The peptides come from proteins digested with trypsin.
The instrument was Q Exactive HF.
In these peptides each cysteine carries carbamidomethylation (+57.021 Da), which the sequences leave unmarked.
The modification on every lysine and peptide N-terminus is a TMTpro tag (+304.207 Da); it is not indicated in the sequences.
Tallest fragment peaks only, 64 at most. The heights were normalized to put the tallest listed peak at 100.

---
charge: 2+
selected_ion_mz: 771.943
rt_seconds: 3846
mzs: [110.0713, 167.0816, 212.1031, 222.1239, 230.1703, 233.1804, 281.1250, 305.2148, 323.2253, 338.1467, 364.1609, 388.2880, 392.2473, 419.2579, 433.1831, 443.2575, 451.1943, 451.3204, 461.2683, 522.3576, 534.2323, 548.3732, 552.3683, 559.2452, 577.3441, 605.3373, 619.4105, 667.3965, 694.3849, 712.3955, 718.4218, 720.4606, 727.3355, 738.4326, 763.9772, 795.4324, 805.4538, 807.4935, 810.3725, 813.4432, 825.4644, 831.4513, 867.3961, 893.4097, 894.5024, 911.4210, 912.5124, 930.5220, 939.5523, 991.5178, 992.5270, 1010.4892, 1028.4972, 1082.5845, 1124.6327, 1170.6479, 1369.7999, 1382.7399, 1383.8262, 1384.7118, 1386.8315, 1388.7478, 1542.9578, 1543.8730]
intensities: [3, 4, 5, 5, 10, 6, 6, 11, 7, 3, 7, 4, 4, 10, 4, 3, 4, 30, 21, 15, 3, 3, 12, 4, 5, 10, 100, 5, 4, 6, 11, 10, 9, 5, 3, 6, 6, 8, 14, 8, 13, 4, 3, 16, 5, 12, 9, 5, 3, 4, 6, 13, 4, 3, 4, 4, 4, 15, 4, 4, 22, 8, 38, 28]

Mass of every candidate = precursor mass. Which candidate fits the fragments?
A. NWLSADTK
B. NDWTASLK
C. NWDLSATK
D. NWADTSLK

Final answer: A, NWLSADTK.

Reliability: 0.99
Peak identities: whole tag at 305.2148, b1 at 419.2579, y1 at 451.3204, y6-NH3^2+ at 461.2683, y2 at 552.3683, a2 at 577.3441, b2 at 605.3373, y3 at 667.3965, b3 at 718.4218, y4 at 738.4326, b4 at 805.4538, y5 at 825.4644, b6 at 991.5178, y7 at 1124.6327